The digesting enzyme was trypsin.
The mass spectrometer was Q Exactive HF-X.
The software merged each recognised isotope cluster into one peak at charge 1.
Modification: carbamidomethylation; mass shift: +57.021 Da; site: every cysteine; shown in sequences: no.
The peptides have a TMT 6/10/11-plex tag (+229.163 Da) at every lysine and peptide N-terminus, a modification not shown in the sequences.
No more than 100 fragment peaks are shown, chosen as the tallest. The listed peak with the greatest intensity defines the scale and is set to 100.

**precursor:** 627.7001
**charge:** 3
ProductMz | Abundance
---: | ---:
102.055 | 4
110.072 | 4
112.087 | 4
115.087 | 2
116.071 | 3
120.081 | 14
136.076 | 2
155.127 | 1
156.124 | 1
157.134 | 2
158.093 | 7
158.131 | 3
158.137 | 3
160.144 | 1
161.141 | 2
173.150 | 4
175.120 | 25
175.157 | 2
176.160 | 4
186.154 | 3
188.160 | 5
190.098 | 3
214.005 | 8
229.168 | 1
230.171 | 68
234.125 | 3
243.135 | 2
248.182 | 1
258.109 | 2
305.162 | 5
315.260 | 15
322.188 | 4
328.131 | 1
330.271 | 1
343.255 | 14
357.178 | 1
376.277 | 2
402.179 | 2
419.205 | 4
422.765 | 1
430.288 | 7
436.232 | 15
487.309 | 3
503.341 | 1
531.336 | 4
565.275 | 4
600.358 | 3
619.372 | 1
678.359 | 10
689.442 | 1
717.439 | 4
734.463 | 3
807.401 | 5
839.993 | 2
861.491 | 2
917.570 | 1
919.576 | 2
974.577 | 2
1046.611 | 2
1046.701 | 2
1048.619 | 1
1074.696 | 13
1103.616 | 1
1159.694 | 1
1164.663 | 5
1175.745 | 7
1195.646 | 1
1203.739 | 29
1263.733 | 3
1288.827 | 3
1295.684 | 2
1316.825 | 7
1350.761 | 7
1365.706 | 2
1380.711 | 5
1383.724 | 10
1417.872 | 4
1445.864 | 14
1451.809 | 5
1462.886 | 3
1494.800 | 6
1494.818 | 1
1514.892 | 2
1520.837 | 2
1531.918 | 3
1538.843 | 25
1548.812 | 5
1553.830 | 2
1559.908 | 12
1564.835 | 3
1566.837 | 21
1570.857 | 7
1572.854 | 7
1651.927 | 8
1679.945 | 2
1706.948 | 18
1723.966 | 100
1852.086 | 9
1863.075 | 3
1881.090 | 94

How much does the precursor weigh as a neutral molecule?
Multiplying (m/z − 1.00728) by 3 gives a neutral mass of 1880.078 Da.

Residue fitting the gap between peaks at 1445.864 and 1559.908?
Taking the difference yields 114.044, in agreement with asparagine (N), residue mass 114.043.

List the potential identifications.
ISTSVKELENFR (99%)

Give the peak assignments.
  102.06 imm E
  112.09 imm R-NH3
  120.08 imm F
  158.09 y1-NH3
  175.12 y1
  230.17 whole tag
  305.16 y2-NH3
  315.26 a1
  322.19 y2
  343.26 b1
  357.18 internal LEN
  419.21 y3-NH3
  430.29 b2
  436.23 y3
  503.34 a3
  531.34 b3
  565.28 y4
  600.36 b4-H2O
  678.36 y5
  689.44 a5
  717.44 b5
  807.40 y6
  1046.70 a6
  1074.70 b6
  1164.66 y7
  1175.75 a7
  1203.74 b7
  1263.73 y8
  1288.83 a8
  1316.83 b8
  1350.76 y9
  1417.87 a9
  1445.86 b9
  1451.81 y10
  1520.84 y11-H2O
  1531.92 a10
  1538.84 y11
  1559.91 b10
  1881.09 p

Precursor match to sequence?
The computed m/z is 627.6997; the error is therefore +0.6 ppm.

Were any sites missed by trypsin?
No cut occurred after K6, so the count is 1.

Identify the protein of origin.
ERO1-like protein alpha (ERO1A, Q96HE7), residues 450 to 461.

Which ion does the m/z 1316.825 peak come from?
What appears at m/z 1316.825 is b8, namely the first 8 residues (ISTSVKEL), charge 1+.